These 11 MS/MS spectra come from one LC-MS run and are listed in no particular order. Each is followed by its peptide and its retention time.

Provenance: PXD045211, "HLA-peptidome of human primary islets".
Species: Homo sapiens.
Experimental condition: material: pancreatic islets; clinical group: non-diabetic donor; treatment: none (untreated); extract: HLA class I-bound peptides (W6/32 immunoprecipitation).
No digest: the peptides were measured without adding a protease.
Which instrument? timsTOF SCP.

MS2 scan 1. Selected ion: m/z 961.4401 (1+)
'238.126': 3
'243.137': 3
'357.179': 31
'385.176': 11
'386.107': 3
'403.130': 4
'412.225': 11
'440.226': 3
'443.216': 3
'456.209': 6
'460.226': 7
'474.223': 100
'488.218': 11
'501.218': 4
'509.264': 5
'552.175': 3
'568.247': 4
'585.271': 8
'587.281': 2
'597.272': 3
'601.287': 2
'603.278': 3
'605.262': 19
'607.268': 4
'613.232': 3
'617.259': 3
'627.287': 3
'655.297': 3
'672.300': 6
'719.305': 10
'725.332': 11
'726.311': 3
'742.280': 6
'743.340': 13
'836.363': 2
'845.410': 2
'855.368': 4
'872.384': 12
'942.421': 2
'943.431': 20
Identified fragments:
474.223: y5
605.262: y6
719.305: y7
243.137: b2
357.179: b3
488.218: b4
585.271: b5
672.300: b6
743.340: b7
872.384: b8
456.209: y5-H2O
568.247: b5-NH3
725.332: b7-H2O
726.311: b7-NH3
460.226: a4
943.431: prec-H2O
385.176: int(PSAE)
What it could be:
1. LENMPSAEA (0.99)
Recorded at 29.4 min

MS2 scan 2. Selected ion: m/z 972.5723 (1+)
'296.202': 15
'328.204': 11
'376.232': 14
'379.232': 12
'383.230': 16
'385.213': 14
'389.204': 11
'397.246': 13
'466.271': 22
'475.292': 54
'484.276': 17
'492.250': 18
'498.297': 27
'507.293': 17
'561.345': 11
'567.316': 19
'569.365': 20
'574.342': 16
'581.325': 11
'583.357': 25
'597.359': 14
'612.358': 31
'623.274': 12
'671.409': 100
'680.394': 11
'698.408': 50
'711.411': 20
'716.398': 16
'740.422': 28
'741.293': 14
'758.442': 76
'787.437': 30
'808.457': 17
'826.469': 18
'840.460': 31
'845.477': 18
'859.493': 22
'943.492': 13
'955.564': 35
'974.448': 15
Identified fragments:
475.292: y4
574.342: y5
671.409: y6
758.442: y7
859.493: y8
498.297: b5
597.359: b6
698.408: b7
826.469: b8
740.422: y7-H2O
680.394: b7-H2O
808.457: b8-H2O
569.365: a6
955.564: prec-NH3
296.202: int(PVV)
383.230: int(SPVV)
385.213: int(TSPV)
397.246: int(PVVT)
What it could be:
1. ITSPVVTQK (0.99)
Recorded at 20.1 min

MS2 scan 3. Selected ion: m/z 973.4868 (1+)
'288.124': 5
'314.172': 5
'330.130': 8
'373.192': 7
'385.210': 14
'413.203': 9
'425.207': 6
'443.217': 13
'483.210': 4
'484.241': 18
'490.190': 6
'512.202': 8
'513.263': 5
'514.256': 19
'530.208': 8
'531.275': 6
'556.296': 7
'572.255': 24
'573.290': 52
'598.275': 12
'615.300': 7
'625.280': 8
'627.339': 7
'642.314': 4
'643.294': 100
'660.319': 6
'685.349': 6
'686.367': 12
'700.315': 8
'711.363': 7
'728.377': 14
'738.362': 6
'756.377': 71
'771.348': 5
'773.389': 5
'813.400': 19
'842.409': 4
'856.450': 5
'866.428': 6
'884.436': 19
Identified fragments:
531.275: y5
660.319: y6
314.172: b3
443.217: b4
572.255: b5
643.294: b6
756.377: b7
884.436: b8
385.210: y4-NH3
513.263: y5-H2O
514.256: y5-NH3
642.314: y6-H2O
425.207: b4-H2O
625.280: b6-H2O
738.362: b7-H2O
866.428: b8-H2O
615.300: a6
728.377: a7
856.450: a8
330.130: int(EEA)
What it could be:
1. AEIEEALQA (0.90)
2. EALEAELQA (0.05)
The evidence is split between these peptides.
Recorded at 40.1 min

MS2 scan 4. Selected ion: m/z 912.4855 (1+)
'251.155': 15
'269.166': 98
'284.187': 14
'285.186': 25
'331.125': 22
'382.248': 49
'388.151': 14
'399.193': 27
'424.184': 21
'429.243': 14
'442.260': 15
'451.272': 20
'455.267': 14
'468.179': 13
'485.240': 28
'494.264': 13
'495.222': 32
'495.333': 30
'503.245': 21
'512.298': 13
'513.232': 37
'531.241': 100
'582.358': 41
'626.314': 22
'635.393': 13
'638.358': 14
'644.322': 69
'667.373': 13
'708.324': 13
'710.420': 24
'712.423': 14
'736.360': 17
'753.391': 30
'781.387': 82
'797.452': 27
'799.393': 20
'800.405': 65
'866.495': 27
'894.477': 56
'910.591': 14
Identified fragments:
269.166: y2
382.248: y3
495.333: y4
582.358: y5
710.420: y7
797.452: y8
331.125: b4
531.241: b6
644.322: b7
781.387: b8
251.155: y2-H2O
635.393: y6-H2O
513.232: b6-H2O
626.314: b7-H2O
503.245: a6
753.391: a8
894.477: prec-H2O
451.272: int(SLLH)
What it could be:
1. DSGASLLHL (0.99)
Recorded at 52.9 min

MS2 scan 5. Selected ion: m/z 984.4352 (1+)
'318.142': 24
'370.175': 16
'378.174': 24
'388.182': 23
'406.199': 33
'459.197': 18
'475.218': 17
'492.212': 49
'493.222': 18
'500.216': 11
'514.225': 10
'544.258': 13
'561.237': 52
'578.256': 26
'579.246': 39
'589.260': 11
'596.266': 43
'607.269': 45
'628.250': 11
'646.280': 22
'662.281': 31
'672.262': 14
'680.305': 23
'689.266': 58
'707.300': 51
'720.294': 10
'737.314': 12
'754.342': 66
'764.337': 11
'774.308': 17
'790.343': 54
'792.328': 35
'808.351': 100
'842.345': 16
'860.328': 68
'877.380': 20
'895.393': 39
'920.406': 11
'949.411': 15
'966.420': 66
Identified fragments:
406.199: y4
493.222: y5
607.269: y6
754.342: y7
378.174: b3
492.212: b4
579.246: b5
707.300: b6
808.351: b7
895.393: b8
388.182: y4-H2O
475.218: y5-H2O
589.260: y6-H2O
737.314: y7-NH3
561.237: b5-H2O
790.343: b7-H2O
877.380: b8-H2O
966.420: prec-H2O
What it could be:
1. TEFNSQTSA (0.99)
Recorded at 19.0 min

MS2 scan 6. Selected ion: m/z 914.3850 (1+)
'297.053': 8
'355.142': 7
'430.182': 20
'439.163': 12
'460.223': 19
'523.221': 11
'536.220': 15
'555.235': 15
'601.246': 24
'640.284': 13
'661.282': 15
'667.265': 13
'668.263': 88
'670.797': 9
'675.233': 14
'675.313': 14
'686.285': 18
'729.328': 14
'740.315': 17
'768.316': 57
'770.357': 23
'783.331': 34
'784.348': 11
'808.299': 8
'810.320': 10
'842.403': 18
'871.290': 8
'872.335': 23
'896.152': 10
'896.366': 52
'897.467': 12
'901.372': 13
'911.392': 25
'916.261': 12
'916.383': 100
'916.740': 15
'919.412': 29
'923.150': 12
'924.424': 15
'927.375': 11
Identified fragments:
523.221: y6
686.285: y7
783.331: y8
536.220: b5
667.265: b6
768.316: b7
668.263: y7-H2O
740.315: a7
896.366: prec-H2O
439.163: int(YSGM)
What it could be:
1. MPYSGMTGA (0.99)
Recorded at 33.8 min

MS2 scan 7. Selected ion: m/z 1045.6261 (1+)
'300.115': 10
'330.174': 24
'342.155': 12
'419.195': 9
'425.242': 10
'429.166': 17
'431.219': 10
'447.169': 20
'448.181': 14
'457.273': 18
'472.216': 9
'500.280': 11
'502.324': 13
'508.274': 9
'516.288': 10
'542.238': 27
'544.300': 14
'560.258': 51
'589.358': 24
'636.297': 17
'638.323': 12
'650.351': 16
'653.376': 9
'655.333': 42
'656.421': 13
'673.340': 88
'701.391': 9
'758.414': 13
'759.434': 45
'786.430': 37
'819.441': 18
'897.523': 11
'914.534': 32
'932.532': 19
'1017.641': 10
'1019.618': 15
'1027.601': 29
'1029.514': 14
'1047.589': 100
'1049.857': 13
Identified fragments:
502.324: y4
589.358: y5
819.441: y7
932.532: y8
457.273: b4
544.300: b5
673.340: b6
786.430: b7
914.534: b8
655.333: b6-H2O
1027.601: prec-H2O
431.219: int(LTES)
447.169: int(TESE)
What it could be:
1. ILTESEIKL (0.99)
Recorded at 44.4 min

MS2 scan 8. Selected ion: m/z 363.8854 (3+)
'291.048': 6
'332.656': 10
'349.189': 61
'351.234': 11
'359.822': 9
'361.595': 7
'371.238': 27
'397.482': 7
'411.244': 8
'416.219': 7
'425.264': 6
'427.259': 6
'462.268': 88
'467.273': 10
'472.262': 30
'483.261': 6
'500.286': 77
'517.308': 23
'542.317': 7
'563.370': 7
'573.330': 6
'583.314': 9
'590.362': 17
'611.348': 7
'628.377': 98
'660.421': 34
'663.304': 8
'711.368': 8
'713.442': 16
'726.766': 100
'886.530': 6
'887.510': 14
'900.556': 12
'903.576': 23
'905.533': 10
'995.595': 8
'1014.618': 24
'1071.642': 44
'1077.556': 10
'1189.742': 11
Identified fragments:
349.189: y3
462.268: y4
590.362: y5
467.273: y8++
371.238: b3
500.286: b4
628.377: b5
573.330: y5-NH3
483.261: b4-NH3
611.348: b5-NH3
What it could be:
1. RTLEKISSR (0.99)
Recorded at 3.8 min

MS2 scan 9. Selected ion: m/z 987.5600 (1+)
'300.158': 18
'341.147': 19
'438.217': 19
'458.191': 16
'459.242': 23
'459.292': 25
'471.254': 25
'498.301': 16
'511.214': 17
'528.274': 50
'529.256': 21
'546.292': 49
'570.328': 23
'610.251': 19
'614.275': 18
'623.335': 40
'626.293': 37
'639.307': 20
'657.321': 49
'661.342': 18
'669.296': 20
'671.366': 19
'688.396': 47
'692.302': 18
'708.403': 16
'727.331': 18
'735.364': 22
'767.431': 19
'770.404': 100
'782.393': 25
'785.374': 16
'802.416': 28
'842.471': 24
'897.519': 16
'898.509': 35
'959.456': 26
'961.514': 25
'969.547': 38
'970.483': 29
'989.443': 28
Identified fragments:
459.292: y4
688.396: y6
300.158: b3
529.256: b5
657.321: b6
770.404: b7
898.509: b8
570.328: y5-NH3
671.366: y6-NH3
639.307: b6-H2O
969.547: prec-H2O
471.254: int(TQQL)
498.301: int(QQLK)
What it could be:
1. AEVTQQLKA (0.99)
Recorded at 20.0 min

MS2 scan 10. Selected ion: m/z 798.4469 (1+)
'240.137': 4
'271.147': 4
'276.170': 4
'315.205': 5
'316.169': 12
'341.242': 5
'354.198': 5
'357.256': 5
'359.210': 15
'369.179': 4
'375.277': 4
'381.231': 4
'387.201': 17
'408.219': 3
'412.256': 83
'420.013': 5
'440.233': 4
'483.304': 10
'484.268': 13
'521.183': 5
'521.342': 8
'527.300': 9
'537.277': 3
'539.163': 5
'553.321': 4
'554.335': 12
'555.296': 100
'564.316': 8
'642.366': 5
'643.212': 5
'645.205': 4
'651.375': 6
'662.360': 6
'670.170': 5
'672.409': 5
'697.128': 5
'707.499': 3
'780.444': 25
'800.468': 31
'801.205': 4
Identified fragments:
315.205: y3
412.256: y4
483.304: y5
554.335: y6
651.375: y7
316.169: b3
387.201: b4
484.268: b5
555.296: b6
537.277: b6-H2O
359.210: a4
527.300: a6
780.444: prec-H2O
240.137: int(PAA)
What it could be:
1. FPAAPAPK (0.99)
Recorded at 32.9 min

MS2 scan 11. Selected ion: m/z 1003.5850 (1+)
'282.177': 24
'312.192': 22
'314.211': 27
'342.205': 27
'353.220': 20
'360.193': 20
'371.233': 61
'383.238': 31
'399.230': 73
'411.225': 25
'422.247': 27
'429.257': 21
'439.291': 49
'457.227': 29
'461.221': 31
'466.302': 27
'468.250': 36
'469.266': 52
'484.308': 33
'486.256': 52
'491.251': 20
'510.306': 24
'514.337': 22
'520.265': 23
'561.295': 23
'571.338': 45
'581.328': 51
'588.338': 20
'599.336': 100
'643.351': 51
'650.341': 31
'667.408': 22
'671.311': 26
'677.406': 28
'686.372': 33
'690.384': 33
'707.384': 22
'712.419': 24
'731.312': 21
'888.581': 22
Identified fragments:
520.265: y5
690.384: y7
314.211: b3
371.233: b4
484.308: b5
599.336: b6
712.419: b7
466.302: b5-H2O
581.328: b6-H2O
342.205: int(LDL)
399.230: int(IGLD)
What it could be:
1. SLIGLDLSSV (0.99)
Recorded at 67.6 min